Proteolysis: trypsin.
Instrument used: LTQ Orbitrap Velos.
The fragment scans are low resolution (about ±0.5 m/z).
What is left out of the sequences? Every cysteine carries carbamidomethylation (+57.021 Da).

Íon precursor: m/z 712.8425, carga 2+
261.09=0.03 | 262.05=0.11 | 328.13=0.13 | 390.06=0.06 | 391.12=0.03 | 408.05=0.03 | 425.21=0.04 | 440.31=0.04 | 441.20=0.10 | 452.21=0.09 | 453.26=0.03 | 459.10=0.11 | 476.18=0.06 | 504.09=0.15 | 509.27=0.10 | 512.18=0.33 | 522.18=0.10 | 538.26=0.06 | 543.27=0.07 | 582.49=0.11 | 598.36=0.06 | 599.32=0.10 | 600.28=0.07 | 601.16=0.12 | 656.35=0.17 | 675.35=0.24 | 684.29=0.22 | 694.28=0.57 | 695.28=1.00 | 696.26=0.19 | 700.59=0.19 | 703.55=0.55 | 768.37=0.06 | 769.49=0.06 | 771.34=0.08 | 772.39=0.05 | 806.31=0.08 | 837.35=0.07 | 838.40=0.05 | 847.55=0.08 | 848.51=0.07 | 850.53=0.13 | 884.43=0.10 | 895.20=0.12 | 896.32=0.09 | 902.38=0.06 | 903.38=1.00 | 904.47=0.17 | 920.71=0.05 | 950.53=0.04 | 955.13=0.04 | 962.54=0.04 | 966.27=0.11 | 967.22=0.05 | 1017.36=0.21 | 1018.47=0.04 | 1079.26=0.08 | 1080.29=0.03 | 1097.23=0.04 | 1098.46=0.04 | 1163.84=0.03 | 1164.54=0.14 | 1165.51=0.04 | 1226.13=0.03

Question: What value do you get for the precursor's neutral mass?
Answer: Subtract 1.00728 from the m/z and multiply the result by 2: 1423.670 Da.

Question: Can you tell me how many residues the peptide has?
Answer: Residue count: 11.

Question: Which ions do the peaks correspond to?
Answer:
328.13: y2
441.20: y3
512.18: y4
675.35: y5
806.31: y6
903.38: y7
452.21: y7^2+
1017.36: y8
509.27: y8^2+
1164.54: y9
261.09: b2
408.05: b3
522.18: b4
390.06: b3-H2O
504.09: b4-H2O
601.16: b5-H2O
895.20: b7-H2O
966.27: b8-H2O
703.55: precursor-H2O^2+
904.47: y7 13C
1018.47: y8 13C
1165.51: y9 13C

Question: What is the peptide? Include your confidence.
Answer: EMFNPMYALFR(+6)
Posterior probability: 99%